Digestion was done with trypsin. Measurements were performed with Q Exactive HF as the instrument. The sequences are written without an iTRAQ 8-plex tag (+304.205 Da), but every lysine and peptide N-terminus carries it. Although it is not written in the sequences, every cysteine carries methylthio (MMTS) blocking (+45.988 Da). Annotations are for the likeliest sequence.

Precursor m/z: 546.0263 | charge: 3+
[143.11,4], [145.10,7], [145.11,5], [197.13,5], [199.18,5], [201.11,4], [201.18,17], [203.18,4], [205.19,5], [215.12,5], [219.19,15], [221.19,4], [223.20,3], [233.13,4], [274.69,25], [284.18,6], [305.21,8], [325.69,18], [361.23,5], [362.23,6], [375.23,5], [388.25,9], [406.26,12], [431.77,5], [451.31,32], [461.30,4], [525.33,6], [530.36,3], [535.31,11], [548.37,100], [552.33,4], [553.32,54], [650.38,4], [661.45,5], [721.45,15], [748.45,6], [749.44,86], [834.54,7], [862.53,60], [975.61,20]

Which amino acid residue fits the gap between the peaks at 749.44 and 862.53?
The two peaks differ by 113.09; this matches leucine or isoleucine (L/I), residue mass 113.08.

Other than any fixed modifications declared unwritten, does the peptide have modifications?
No, none to report.

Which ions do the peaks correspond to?
int(PV) at 197.13, y2²⁺ at 274.69, cleaved tag at 305.21, b1 at 406.26, y1 at 451.31, a2 at 525.33, y2-H2O at 530.36, b2-H2O at 535.31, y2 at 548.37, b2 at 553.32, b3 at 650.38, y3 at 661.45, a4 at 721.45, b4 at 749.44, a5 at 834.54, b5 at 862.53, b6 at 975.61

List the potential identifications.
TFPVILLPK
Reliability: confident

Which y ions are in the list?
y1, y2 and y3.

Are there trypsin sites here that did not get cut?
Missed cleavages: none.